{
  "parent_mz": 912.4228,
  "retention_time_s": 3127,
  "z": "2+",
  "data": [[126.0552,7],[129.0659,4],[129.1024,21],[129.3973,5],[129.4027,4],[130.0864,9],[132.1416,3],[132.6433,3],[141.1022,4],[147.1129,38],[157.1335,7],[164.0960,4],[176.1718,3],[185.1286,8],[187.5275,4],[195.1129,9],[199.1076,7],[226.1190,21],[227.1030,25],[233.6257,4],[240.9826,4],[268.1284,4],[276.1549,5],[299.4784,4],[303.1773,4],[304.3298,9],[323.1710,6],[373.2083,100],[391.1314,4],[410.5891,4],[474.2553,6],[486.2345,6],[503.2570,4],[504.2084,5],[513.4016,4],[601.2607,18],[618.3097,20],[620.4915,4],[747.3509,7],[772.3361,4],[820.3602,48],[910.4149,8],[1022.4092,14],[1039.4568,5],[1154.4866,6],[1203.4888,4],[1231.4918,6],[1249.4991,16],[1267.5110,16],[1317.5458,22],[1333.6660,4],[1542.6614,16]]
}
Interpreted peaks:
ion	m/z
y1 +K	147.1129
y2 +E	276.1549
y3 +P	373.2083
y4 +T	474.2553
y6 +GS	618.3097
y7 +E	747.3509
y8 +Y	910.4149
y9 +E	1039.4568
y10 +D	1154.4866
y11 +Y	1317.5458
y13 +PQ	1542.6614
y14^2 +P	820.3602
b2 +LA	185.1286
y1-H2O	129.1024
y1-NH3	130.0864
a2	157.1335
int PP	195.1129
int TP	199.1076
int PQ	226.1190
int PE	227.1030
int PPQ	323.1710
int PPQY	486.2345
int PQYD	504.2084
int PPQYD	601.2607
Peptide matches: {"LAPPQYDEYEGSTPEK": "99%"}
Modifications: none; Calculated monoisotopic mass: 1822.8261 Da; Order taken from the database: L1-A2, P4-Q5, G11-S12

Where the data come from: Peptides were produced with trypsin as the protease. The instrument was Q Exactive.